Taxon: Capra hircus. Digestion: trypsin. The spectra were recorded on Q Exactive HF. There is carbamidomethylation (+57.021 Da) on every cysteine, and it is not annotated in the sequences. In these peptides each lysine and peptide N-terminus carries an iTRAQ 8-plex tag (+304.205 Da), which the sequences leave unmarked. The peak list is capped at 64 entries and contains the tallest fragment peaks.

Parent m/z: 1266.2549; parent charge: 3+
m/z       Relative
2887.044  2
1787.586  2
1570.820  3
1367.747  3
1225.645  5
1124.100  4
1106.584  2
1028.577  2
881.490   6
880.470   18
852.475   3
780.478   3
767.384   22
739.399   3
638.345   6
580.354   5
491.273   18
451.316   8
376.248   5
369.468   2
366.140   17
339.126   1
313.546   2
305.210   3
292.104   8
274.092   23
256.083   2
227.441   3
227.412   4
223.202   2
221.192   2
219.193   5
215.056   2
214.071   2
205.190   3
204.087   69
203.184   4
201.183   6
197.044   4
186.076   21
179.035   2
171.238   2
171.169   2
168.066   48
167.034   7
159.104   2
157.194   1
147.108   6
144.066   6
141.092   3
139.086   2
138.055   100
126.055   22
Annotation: 451.316 y(1) +K, 580.354 y(2) +E, 780.478 y(4) +SL, 1028.577 y(6) +FT, 1367.747 y(9) +PQN, 376.248 b(1) +A, 491.273 b(2) +D, 638.345 b(3) +F, 767.384 b(4) +E, 880.470 b(5) +L, 852.475 a(5), 138.055 ox HexNAc fragment, 144.066 ox HexNAc fragment, 168.066 ox HexNAc-2H2O, 186.076 ox HexNAc-H2O, 204.087 ox HexNAc, 274.092 ox NeuAc-H2O, 292.104 ox NeuAc, 366.140 ox HexHexNAc, 1124.100 Y0^2+, 1225.645 Y1^2+, 305.210 tag ion
Top candidate: ADFELPQN(+1548.54)FTSLEK as its M+1 isotope - very likely
Mods: an N-glycan of composition HexNAc3Hex4NeuAc1 on N8; Chemical formula: C147[13C]14H255N27[15N]2O74; Backbone bonds with an ion: 9 of 13; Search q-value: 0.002; Protein match: Lipid-binding serum glycoprotein N-terminal domain-containing protein (A0A8C2P7J3); Taxon: Capra hircus; Measured neutral mass: 3795.743 Da (M+1 peak); Stretches of unproven order: P6-N8, F9-T10, S11-L12